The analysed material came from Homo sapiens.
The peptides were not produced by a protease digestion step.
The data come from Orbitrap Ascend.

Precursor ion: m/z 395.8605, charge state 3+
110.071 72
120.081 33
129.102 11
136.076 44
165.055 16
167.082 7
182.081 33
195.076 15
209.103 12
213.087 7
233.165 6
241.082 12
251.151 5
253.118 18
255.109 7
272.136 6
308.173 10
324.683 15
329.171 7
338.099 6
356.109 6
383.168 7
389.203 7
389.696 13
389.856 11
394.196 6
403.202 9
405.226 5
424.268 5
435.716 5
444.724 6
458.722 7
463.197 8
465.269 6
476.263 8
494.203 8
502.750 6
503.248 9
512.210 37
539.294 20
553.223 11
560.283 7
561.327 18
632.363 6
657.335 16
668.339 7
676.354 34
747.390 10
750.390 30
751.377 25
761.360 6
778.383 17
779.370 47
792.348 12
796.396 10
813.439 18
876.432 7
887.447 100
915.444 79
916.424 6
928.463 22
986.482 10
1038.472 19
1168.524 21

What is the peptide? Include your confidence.
QEDRPGLHAY
Chance of being right: 99%

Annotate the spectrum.
b8-H2O 915.444 | imm(H) 110.071 | b7-NH3 779.370 | imm(Y) 136.076 | b4-NH3 512.210 | y1 182.081 | y8 928.463 | y2 253.118 | y7 813.439 | b7-H2O 778.383 | y6 657.335 | b7-H2O++ 389.696 | b2-NH3 241.082 | internal HA 209.103 | p-H2O+++ 389.856 | b9-H2O 986.482 | b7 796.396 | internal GLH 308.173 | internal PGLHA 476.263 | y6++ 329.171 | y5 560.283 | b8-NH3++ 458.722 | b8-NH3 916.424 | b3-NH3 356.109 | b9++ 502.750 | internal DR 272.136 | internal LH 251.151 | internal RPGL 424.268 | internal PGLH 405.226

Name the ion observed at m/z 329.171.
Identity of m/z 329.171: y6++ - the last 6 residues (PGLHAY), charge 2+.

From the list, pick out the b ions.
b7 and b9.